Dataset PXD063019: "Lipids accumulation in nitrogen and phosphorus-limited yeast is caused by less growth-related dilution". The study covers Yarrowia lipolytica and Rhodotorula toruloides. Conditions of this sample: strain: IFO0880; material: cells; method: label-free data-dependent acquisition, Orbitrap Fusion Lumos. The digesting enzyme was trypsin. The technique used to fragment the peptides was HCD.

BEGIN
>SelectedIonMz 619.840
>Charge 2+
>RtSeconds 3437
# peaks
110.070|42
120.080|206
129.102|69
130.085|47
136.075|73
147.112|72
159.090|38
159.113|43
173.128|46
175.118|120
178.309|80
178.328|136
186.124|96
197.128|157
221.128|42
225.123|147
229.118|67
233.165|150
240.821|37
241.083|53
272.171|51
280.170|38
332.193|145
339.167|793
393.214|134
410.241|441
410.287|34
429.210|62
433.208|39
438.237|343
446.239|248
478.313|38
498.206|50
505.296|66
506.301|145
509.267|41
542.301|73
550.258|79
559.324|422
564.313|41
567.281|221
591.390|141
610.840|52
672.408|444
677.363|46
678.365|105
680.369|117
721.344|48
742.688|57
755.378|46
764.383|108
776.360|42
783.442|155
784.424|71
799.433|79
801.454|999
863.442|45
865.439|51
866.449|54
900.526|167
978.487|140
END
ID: (-18.01)-ELNVEILNGQK (medium, 75%); something unlisted (very low, 25%)
Observed mass: 1237.665 Da
Identified fragments:
* 801.454 = y(7)
* 339.167 = b(3)
* 672.408 = y(6)
* 410.241 = a(4)
* 559.324 = y(5)
* 438.237 = b(4)
* 446.239 = y(4)
* 567.281 = b(5)
* 900.526 = y(8)
* 197.128 = a(2)
* 783.442 = y(7)-H2O
* 225.123 = b(2)
* 332.193 = y(3)
* 680.369 = b(6)
* 550.258 = b(5)-NH3
* 542.301 = y(5)-NH3
* 147.112 = y(1)
* 784.424 = y(7)-NH3
* 129.102 = y(1)-H2O
* 229.118 = internal-VE
* 429.210 = y(4)-NH3
* 610.840 = precursor-H2O^2
* 130.085 = y(1)-NH3
* 280.170 = y(5)^2